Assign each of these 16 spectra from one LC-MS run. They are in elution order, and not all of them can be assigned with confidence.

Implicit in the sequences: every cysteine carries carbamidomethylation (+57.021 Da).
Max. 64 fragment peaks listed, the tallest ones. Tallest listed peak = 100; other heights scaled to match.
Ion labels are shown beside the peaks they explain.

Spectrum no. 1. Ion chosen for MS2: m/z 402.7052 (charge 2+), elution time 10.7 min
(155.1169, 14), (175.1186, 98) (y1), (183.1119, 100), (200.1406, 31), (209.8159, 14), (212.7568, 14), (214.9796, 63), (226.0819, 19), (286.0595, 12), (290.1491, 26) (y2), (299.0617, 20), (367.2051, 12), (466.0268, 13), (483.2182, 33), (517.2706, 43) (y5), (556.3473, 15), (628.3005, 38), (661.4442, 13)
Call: GMVAGVDR - 65%; alternatively anything else - 35%
Observed mass: 803.396 Da

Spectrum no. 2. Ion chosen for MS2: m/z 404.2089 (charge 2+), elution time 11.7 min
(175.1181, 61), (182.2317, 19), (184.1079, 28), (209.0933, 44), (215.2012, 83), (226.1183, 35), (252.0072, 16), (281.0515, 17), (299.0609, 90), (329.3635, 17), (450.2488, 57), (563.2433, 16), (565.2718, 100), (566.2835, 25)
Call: no reliable match
Observed mass: 806.403 Da

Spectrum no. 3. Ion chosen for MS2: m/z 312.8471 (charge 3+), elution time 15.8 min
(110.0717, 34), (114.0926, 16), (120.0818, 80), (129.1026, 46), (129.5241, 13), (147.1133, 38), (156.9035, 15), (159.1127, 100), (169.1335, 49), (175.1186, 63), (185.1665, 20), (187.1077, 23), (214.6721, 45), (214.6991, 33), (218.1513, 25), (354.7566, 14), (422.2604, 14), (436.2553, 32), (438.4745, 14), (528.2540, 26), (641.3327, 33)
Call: not identified
Observed mass: 935.519 Da

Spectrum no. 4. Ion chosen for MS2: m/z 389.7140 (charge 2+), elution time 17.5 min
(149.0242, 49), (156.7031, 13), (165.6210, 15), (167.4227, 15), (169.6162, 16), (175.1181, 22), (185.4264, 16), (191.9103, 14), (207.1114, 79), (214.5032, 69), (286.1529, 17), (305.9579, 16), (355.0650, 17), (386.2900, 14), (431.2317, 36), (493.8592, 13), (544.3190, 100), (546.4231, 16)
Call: no reliable match
Observed mass: 777.413 Da

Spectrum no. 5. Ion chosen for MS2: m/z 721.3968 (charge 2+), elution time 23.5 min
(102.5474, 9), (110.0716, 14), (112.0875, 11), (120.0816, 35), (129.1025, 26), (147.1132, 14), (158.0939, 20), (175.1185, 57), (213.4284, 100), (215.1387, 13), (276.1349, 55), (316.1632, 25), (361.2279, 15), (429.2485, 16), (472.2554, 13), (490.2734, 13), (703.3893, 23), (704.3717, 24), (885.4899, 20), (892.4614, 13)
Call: unknown
Observed mass: 1440.779 Da

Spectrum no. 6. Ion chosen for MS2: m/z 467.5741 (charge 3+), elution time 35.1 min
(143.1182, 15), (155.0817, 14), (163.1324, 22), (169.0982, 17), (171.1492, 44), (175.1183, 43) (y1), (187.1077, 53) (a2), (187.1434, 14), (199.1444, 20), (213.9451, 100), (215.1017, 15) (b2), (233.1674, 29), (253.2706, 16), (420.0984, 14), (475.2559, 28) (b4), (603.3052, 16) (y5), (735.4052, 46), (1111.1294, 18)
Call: DVLFVSHGHFSR - 60%; alternatively anything else - 40%
Observed mass: 1399.700 Da

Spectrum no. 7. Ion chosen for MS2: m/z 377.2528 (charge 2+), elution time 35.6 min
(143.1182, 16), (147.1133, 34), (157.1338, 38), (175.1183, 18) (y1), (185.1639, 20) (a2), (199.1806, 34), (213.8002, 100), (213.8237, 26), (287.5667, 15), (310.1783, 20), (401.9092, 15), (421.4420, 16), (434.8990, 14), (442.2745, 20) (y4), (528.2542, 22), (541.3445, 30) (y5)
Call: VLVAVPR - 75%; alternatively anything else - 25%
Observed mass: 752.491 Da

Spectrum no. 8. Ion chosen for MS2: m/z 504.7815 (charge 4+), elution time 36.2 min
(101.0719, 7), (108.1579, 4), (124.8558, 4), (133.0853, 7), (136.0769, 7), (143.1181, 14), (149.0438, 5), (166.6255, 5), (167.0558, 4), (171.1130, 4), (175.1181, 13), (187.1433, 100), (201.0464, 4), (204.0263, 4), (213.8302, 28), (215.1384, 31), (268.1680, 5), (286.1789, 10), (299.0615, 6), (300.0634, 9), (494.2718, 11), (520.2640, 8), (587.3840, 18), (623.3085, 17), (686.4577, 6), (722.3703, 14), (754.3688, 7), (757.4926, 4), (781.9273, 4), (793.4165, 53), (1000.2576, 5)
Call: unknown
Observed mass: 2015.097 Da

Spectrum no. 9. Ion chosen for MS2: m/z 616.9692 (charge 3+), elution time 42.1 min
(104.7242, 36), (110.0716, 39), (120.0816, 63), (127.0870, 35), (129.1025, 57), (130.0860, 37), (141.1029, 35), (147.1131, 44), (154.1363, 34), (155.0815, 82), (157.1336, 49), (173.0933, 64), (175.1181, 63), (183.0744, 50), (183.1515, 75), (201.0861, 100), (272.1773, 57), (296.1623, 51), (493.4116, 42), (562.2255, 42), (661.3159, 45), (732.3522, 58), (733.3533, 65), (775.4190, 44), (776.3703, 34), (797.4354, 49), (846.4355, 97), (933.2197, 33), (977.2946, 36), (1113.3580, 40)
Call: unknown
Observed mass: 1847.886 Da

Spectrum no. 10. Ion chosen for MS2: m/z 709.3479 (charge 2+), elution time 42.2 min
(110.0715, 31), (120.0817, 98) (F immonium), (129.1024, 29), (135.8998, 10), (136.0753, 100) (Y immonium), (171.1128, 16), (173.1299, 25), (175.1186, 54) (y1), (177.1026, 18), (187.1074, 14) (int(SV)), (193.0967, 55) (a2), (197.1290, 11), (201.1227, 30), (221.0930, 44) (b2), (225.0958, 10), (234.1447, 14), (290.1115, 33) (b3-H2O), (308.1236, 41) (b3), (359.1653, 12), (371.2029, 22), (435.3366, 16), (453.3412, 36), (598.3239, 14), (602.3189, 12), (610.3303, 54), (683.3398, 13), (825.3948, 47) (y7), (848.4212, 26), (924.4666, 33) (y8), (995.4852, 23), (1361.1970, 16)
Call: YGSSVVGFQNGFR - 80%; alternatively anything else - 20%
Observed mass: 1416.681 Da

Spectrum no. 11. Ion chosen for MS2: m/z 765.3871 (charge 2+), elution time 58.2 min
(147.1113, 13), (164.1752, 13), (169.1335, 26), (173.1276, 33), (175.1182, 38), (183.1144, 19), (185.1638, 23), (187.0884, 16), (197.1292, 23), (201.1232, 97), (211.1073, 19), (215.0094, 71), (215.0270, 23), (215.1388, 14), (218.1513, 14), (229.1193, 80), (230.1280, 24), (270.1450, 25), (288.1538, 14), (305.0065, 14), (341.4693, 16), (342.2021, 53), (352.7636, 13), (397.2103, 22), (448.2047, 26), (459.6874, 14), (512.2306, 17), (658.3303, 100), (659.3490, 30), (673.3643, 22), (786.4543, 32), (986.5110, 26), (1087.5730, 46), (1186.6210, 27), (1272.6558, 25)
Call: no confident match
Observed mass: 1528.760 Da

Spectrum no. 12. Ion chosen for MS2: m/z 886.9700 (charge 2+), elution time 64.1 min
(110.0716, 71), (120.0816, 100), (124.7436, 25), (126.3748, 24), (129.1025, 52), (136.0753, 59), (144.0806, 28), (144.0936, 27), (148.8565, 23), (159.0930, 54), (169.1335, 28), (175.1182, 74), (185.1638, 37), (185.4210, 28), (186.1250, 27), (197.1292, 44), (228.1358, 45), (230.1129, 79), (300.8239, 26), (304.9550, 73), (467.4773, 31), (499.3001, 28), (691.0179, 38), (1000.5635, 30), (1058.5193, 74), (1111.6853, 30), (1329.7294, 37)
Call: none found
Observed mass: 1771.925 Da

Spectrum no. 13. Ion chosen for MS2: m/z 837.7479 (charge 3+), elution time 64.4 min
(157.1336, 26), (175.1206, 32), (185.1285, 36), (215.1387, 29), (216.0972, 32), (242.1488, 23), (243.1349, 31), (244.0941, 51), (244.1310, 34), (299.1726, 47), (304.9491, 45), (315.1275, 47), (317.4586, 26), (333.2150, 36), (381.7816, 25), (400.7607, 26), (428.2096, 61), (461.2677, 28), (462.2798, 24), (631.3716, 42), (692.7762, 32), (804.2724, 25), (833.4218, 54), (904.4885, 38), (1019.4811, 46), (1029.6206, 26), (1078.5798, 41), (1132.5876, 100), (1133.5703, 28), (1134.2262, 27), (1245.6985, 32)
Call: unassigned
Observed mass: 2510.222 Da

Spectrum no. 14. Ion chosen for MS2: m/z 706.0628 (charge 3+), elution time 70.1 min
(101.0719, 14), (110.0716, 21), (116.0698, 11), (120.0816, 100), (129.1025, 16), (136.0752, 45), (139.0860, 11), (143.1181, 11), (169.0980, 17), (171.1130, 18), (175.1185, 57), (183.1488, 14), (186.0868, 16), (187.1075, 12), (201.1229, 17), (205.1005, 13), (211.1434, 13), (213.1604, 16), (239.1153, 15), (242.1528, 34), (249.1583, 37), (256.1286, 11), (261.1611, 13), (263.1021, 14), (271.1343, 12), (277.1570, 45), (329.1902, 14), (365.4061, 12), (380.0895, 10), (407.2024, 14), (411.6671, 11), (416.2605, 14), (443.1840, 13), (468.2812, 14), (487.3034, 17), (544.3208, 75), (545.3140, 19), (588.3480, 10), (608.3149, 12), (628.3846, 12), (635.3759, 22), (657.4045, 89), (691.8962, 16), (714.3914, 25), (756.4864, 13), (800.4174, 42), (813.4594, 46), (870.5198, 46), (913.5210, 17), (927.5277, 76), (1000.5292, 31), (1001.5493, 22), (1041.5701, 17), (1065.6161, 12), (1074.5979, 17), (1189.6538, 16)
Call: none found
Observed mass: 2115.167 Da
Seems to contain ions of: APHTPPLVIDFGGGVLGALQR, charge 3, m/z 705.73; its peaks: b2 = 169.0980 | y1 = 175.1185 | b4 = 407.2024 | y3 = 416.2605 | y5 = 544.3208 | y6 = 657.4045 | b7 = 714.3914 | b8 = 813.4594 | y9 = 870.5198 | b10 = 1041.5701

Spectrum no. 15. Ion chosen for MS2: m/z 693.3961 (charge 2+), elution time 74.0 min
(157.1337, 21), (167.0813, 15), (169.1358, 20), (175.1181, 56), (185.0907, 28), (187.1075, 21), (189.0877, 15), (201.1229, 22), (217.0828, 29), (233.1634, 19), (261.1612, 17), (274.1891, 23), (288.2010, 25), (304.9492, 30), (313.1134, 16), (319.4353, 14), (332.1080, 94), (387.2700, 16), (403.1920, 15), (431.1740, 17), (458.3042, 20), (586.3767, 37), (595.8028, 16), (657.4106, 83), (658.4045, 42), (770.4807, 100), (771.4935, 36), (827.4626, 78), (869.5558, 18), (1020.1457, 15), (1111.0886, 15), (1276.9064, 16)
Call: unassigned
Observed mass: 1384.778 Da

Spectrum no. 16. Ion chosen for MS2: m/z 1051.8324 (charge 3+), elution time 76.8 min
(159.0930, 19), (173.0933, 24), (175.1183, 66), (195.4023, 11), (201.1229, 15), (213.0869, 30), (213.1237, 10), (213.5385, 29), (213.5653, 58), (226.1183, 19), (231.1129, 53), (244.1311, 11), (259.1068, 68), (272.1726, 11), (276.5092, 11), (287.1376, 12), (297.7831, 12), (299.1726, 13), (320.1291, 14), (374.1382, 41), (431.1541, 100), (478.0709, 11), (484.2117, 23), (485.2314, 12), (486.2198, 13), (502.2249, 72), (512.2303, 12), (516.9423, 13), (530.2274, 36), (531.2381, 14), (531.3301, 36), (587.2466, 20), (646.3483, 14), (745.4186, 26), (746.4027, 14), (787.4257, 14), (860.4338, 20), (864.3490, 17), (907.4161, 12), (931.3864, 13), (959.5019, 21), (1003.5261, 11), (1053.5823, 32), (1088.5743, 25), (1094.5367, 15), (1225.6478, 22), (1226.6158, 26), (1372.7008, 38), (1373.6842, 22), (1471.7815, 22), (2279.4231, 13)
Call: no reliable match
Observed mass: 3152.475 Da

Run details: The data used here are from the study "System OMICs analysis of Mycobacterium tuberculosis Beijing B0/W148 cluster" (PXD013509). Taxon: Mycobacterium tuberculosis. Cells grown statically in Middlebrook 7H9 with OADC, bead-beating lysis, SDS/DTT, 1D SDS-PAGE, in-gel trypsin digestion (fractionated or total load), C18 cleanup; nano-LC C18 with Q Exactive HF, data-dependent top-25 HCD. Enzyme: trypsin.